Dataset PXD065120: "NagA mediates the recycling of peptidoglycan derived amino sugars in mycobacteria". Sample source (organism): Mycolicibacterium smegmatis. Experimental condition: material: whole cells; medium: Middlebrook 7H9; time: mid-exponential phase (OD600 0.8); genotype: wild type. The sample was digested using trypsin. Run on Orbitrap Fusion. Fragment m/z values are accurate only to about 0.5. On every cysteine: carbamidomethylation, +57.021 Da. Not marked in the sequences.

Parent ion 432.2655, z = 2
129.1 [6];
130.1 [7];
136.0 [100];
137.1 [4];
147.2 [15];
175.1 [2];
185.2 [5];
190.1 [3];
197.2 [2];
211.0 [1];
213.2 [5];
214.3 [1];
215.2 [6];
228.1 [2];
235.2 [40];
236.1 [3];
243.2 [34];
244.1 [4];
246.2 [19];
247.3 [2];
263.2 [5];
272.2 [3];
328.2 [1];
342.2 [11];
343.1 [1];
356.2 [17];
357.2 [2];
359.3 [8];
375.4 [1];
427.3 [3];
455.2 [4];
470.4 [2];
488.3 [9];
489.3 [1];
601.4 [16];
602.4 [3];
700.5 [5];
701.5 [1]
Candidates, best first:
- YVLEIVK, secure
Calculated monoisotopic mass: 862.5164 Da
Mass error: +0.0 ppm
Share of listed intensity explained: 38%
Bond coverage: 6 of 6
Observed mass: 862.516 Da
Order not fixed by the main ion series: none
Interpreted peaks:
* 235.2 = a2
* 246.2 = y2
* 601.4 = y5
* 147.2 = y1
* 488.3 = y4
* 359.3 = y3
* 130.1 = y1-NH3
* 129.1 = y1-H2O
* 263.2 = b2
* 700.5 = y6
* 602.4 = y5 isotope
* 489.3 = y4 isotope
* 701.5 = y6 isotope